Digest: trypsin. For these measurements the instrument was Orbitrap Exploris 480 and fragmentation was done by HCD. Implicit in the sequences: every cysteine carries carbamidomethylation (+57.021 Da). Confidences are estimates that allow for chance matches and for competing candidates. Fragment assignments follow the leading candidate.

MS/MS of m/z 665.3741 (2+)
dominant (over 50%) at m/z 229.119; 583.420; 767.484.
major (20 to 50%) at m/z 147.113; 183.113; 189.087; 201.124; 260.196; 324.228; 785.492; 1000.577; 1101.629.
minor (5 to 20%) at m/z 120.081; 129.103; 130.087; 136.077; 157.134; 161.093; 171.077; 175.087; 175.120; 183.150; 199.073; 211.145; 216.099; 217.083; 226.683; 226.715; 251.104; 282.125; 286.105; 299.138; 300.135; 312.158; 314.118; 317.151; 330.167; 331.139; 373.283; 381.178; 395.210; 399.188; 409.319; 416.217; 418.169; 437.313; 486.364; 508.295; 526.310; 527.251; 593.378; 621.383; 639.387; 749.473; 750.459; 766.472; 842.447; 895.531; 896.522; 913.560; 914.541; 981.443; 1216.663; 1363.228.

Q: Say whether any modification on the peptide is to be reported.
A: Yes. Modification entry: oxidation on W6.

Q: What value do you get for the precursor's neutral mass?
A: 1328.734 Da [(m/z − 1.00728) × 2].

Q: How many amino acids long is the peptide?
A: 11 residues.

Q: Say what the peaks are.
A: 147.113 is y1, 260.196 is y2, 373.283 is y3, 486.364 is y4, 583.420 is y5, 785.492 is y6, 913.560 is y7, 1000.577 is y8, 1101.629 is y9, 1216.663 is y10, 229.119 is b2, 330.167 is b3, 129.103 is y1-H2O, 130.087 is y1-NH3, 896.522 is y7-NH3, 312.158 is b3-H2O, 399.188 is b4-H2O, 527.251 is b5-H2O, 201.124 is a2, 161.093 is int TS-CO, 171.077 is int TS-H2O, 183.150 is int PL-CO, 189.087 is int TS, 199.073 is int DT-H2O, 211.145 is int PL, 216.099 is int SQ, 217.083 is int DT, 300.135 is int W(ox)P, 324.228 is int PLL, 331.139 is int QW(ox), 437.313 is int PLLL

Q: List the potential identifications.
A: LDTSQW(ox)PLLLK
P(correct): 90%
Also possible: none close